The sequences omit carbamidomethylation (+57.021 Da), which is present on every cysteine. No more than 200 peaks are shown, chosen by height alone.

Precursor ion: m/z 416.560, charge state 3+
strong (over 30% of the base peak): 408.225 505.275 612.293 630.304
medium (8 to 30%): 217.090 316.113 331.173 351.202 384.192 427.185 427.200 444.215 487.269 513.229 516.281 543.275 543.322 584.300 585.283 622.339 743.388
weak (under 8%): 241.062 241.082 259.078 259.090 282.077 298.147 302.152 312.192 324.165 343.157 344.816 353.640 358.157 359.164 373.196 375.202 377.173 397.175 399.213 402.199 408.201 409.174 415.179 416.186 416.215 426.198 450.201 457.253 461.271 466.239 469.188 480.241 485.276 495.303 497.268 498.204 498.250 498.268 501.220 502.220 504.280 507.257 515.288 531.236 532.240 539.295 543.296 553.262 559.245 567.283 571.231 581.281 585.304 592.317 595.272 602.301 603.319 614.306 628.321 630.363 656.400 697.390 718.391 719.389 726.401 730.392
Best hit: KGEEVSIPGFGK
Assignment confidence: confident, 99%
Other contenders: none in contention
Molecular formula: C56H90N14O18
Monoisotopic mass: 1246.6558 Da
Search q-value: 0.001
Protein: DNA-binding protein HU (CCNA_02416, A0A0H3CAE3)
Species: Caulobacter vibrioides
Measured neutral mass: 1246.658 Da
Peptide ends: one end was not made by the enzyme
Residues whose order the peaks leave open: K1-E4, F10-K12
Peak labels: 505.275 [y5] | 630.304 [b6] | 408.225 [y4] | 612.293 [b6-H2O] | 351.202 [y3] | 543.275 [b5] | 427.185 [b4-NH3] | 743.388 [b7] | 444.215 [b4] | 316.113 [int. GEE] | 426.198 [b4-H2O] | 358.157 [int. EEV] | 416.215 [a4] | 241.082 [int. EE-H2O] | 415.179 [int. GEEV] | 259.090 [int. EE]

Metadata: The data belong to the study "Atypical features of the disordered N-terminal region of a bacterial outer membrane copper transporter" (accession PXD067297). Material from Caulobacter vibrioides NA1000 was analysed. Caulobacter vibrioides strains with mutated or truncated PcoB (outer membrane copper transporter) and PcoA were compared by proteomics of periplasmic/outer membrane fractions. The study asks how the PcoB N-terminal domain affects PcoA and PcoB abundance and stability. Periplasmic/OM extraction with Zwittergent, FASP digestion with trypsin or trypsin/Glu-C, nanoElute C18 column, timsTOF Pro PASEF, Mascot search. Recorded for this sample: strain: NA1000; medium: PYE. The proteins had been digested by trypsin. Measured on timsTOF Pro.